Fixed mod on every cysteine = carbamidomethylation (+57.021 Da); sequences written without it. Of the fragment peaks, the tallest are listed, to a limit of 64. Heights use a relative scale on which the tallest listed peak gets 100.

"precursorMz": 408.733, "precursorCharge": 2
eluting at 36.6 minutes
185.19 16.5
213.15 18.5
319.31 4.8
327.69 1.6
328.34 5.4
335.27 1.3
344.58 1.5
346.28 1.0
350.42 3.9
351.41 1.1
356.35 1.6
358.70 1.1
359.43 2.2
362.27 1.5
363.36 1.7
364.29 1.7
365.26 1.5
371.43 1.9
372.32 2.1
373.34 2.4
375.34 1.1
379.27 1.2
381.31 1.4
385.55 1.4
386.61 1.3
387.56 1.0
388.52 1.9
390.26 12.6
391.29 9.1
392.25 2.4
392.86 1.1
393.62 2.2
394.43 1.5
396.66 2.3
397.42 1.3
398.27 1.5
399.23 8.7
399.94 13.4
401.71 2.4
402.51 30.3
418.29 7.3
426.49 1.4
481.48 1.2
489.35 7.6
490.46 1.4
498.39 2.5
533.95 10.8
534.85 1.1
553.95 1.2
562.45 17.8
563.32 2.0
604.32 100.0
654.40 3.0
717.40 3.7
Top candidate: VLDAVRGS
Estimated probability: 99%
Could also be: none
Modified residues: none
Theoretical neutral mass: 815.4501 Da
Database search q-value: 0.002
Source protein: Transthyretin (TTR, O46375)
Residues: 36-43
Peptide ends: one end was not made by the enzyme
Fragment assignments:
185.19 16.5 a2
213.15 18.5 b2
319.31 4.8 y3
327.69 1.6 unknown
328.34 5.4 b3
335.27 1.3 unknown
344.58 1.5 unknown
346.28 1.0 unknown
350.42 3.9 unknown
351.41 1.1 unknown
356.35 1.6 unknown
358.70 1.1 unknown
359.43 2.2 y7^2+
362.27 1.5 unknown
363.36 1.7 unknown
364.29 1.7 unknown
365.26 1.5 unknown
371.43 1.9 unknown
372.32 2.1 unknown
373.34 2.4 unknown
375.34 1.1 unknown
379.27 1.2 unknown
381.31 1.4 unknown
385.55 1.4 unknown
386.61 1.3 unknown
387.56 1.0 unknown
388.52 1.9 unknown
390.26 12.6 unknown
391.29 9.1 unknown
392.25 2.4 unknown
392.86 1.1 unknown
393.62 2.2 unknown
394.43 1.5 unknown
396.66 2.3 unknown
397.42 1.3 unknown
398.27 1.5 unknown
399.23 8.7 b4
399.94 13.4 prec-H2O^2+
401.71 2.4 unknown
402.51 30.3 unknown
418.29 7.3 y4
426.49 1.4 unknown
481.48 1.2 unknown
489.35 7.6 y5
490.46 1.4 y5 isotope
498.39 2.5 b5
533.95 10.8 unknown
534.85 1.1 unknown
553.95 1.2 unknown
562.45 17.8 unknown
563.32 2.0 unknown
604.32 100.0 y6
654.40 3.0 b6
717.40 3.7 y7

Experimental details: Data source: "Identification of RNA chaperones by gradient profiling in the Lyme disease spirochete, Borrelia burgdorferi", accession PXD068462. The sample under study is from Borreliella burgdorferi. Gradient profiling of Borrelia burgdorferi lysate on a glycerol gradient to find RNA-binding proteins that co-sediment with small RNAs and nascent mRNAs. Proteins in each gradient fraction of one lysate were identified by label-free LC-MS/MS; candidate proteins were then tested for RNA chaperone activity in vitro. Conditions of this sample: run type: fraction series; strain: B31-5A4; material: cell lysate; medium: BSK-II medium; extract: glycerol gradient 10-40% fraction; fraction: fraction 1. Digested with trypsin. The fragmentation method was CID, and the measurements were made on LTQ Orbitrap Velos. Fragment masses are of low resolution, good to about 0.5 m/z.